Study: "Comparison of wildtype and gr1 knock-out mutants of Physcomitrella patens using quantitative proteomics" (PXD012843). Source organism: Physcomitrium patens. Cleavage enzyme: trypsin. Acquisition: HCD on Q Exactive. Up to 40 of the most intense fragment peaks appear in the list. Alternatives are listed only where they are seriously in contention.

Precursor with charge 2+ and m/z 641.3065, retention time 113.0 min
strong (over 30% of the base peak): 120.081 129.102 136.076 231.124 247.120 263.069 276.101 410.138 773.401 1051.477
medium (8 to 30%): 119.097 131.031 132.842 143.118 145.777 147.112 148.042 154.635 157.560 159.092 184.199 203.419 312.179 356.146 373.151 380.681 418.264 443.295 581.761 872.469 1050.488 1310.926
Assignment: M[+15.9949]DFVPEESAIK
Confidence: 99%
Formula: C56H88N12O20S
Theoretical neutral mass: 1280.5959 Da
Precursor mass error: +2.0 ppm
Bonds covered: 5 of 10
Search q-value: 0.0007
Order not shown by the fragments: M1-D2, P5-E7, S8-I10
Peak annotations: 120.08 = F immonium; 129.10 = y1-H2O+; 147.11 = y1+; 263.07 = b2+; 356.15 = int PEE; 410.14 = b3+; 418.26 = y4+; 773.40 = y7+; 872.47 = y8+